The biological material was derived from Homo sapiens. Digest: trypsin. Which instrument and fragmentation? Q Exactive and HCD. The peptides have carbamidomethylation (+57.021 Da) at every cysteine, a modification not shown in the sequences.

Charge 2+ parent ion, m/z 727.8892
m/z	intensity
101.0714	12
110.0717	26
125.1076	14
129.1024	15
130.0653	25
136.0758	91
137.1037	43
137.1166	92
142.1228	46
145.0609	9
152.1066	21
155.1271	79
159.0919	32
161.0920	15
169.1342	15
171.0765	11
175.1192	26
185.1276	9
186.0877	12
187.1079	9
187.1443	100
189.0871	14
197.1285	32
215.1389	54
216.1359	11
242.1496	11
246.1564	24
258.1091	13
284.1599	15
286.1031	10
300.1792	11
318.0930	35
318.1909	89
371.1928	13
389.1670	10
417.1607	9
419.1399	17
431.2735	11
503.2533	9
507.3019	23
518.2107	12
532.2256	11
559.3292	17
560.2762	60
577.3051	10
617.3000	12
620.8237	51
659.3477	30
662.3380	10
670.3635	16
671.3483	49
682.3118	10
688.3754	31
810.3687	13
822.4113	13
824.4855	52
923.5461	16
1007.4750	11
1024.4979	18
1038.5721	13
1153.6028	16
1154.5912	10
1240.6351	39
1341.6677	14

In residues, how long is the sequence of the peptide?
12 residues.

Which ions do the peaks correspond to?
y1 155.1271
y2 318.1909
y3 431.2735
y4 559.3292
y5 688.3754
y6 824.4855
y7 923.5461
y8 1038.5721
y9 1153.6028
y9++ 577.3051
y10 1240.6351
y10++ 620.8237
y11 1341.6677
y11++ 671.3483
b2 215.1389
b5 532.2256
b9 1024.4979
y1-H2O 137.1166
y2-H2O 300.1792
y5-H2O 670.3635
y11-H2O++ 662.3380
b2-H2O 197.1285
b3-H2O 284.1599
b9-NH3 1007.4750
a2 187.1443
int(TS-CO) 161.0920
int(TS-H2O) 171.0765
int(TS) 189.0871
int(QI) 242.1496
int(EQ) 258.1091
int(SDD) 318.0930
int(EQI) 371.1928
int(SDDV) 417.1607
int(TSDD) 419.1399
int(K[Label:13C(6)15N(2)]EQI) 507.3019
Imm-Q 101.0714
Imm-Y 136.0758

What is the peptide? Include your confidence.
  LTSDDVK[Label:13C(6)15N(2)]EQIYK[Label:13C(6)15N(2)] - high

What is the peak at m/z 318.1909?
m/z 318.1909 is labelled y2, which refers to the last 2 residues (YK), charge 1+.

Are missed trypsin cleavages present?
The peptide contains none.

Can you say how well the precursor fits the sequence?
m/z (calc) = 727.8890; error = +0.2 ppm.